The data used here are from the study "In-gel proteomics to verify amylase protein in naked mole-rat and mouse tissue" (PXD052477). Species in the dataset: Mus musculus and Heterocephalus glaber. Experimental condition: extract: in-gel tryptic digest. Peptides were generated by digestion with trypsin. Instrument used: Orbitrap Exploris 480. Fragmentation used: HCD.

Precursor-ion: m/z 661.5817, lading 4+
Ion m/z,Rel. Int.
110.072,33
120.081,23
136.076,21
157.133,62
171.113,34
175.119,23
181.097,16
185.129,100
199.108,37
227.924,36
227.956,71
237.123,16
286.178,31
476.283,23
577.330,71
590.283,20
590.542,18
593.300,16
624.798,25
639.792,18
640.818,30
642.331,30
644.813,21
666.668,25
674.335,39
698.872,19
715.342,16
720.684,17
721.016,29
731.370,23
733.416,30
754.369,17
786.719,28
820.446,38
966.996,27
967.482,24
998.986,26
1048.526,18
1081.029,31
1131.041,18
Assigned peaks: none
Putative peptide: no reliable match